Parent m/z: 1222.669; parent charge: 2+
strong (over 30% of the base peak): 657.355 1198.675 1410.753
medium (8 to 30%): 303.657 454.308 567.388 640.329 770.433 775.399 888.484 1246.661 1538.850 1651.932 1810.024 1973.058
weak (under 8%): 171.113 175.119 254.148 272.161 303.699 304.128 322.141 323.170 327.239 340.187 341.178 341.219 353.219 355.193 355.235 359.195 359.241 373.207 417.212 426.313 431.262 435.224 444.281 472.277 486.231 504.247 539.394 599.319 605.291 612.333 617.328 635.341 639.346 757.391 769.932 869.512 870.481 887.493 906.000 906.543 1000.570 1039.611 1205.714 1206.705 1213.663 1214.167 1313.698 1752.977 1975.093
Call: VATSIYGTIKPDPTLGQTIEIAR
Confidence: 0.99
PTMs: none | Formula: C109H182N28O35 | Share of listed intensity explained: 77% | Cleavages seen: 15 of 22 | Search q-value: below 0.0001 | Protein's organism: Streptococcus mutans | Observed mass: 2443.323 Da | Order not shown by the fragments: V1-A2, P13-T14, G16-E20, I21-A22
Ions assigned: 1198.68 [y11+] | 657.36 [y12++] | 1410.75 [y13+] | 1538.85 [y14+] | 770.43 [b15-H2O++] | 1246.66 [b12+] | 775.40 [b8-H2O+] | 1810.02 [y17+] | 1651.93 [y15+] | 888.48 [b9-H2O+] | 1973.06 [y18+] | 341.18 [b4-H2O+] | 1214.17 [parent-NH3++] | 472.28 [b5+] | 887.49 [y8+] | 175.12 [y1+] | 1752.98 [y16+] | 359.24 [y3+] | 769.93 [y14++] | 617.33 [b6-H2O+] | 444.28 [a5+] | 1213.66 [parent-H2O++] | 171.11 [b2+] | 870.48 [y8-NH3+] | 254.15 [b3-H2O+] | 359.20 [b4+] | 435.22 [IYGT internal] | 304.13 [YGT-H2O internal] | 1313.70 [y12+] | 322.14 [YGT internal] | 1000.57 [y9+] | 272.16 [b3+] | 635.34 [b6+] | 373.21 [ATSI internal]

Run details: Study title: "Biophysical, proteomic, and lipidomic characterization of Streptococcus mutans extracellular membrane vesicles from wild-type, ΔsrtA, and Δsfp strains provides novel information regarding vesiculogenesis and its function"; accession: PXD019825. Taxonomy: Streptococcus mutans serotype C. Bligh and Dyer protein extraction, trypsin/Lys-C digestion, nanoLC on C18 with a 260 min gradient, Q Exactive HF Orbitrap, label-free, data-dependent acquisition. Experimental condition: material: cytoplasmic membrane; medium: Terleckyj defined medium; genotype: wild type. Peptides were generated by digestion with trypsin. The mass spectrometer was Q Exactive HF.